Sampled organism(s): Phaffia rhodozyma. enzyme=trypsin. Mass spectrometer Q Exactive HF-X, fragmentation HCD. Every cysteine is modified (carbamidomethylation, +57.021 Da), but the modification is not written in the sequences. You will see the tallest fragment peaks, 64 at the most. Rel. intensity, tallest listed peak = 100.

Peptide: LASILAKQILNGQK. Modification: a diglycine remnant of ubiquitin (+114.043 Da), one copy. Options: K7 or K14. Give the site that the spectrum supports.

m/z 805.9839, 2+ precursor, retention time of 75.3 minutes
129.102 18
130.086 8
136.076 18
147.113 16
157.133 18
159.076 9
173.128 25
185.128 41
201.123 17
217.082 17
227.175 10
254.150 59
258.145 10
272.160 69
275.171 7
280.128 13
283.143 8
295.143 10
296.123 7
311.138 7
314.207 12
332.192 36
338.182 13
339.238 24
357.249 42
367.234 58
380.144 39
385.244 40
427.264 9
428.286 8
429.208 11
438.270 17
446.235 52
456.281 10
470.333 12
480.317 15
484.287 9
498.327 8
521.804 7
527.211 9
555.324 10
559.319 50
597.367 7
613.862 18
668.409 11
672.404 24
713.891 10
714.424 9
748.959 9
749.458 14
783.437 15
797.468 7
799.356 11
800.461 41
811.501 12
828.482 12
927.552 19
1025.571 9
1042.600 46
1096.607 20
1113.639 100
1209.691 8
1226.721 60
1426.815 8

ion(s): y3+ at 332.192, y5+ at 559.319 and y7+ at 800.461 | fits: K7 | does not fit: K14. So it is K7: LASILAK[GG]QILNGQK.

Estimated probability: 0.99
Interpreted peaks: 129.10 [y1-H2O+] | 130.09 [y1-NH3+] | 147.11 [y1+] | 157.13 [a2+] | 159.08 [internal-AS] | 173.13 [internal-SI-CO] | 185.13 [b2+] | 201.12 [internal-SI] | 227.18 [internal-IL] | 254.15 [b3-H2O+] | 258.15 [y2-NH3+] | 272.16 [b3+] | 275.17 [y2+] | 314.21 [internal-SIL] | 332.19 [y3+] | 357.25 [a4+] | 367.23 [b4-H2O+] | 385.24 [b4+] | 427.26 [internal-LAK[GG]] | 429.21 [y4-NH3+] | 446.24 [y4+] | 470.33 [a5+] | 480.32 [b5-H2O+] | 484.29 [internal-K[GG]QI] | 498.33 [b5+] | 521.80 [y8++] | 555.32 [internal-LAK[GG]Q] | 559.32 [y5+] | 597.37 [internal-K[GG]QIL] | 613.86 [y10++] | 672.40 [y6+] | 783.44 [y7-NH3+] | 797.47 [parent-NH3++] | 800.46 [y7+] | 811.50 [b7+] | 1025.57 [y8-NH3+] | 1042.60 [y8+] | 1096.61 [y9-NH3+] | 1113.64 [y9+] | 1209.69 [y10-NH3+] | 1226.72 [y10+]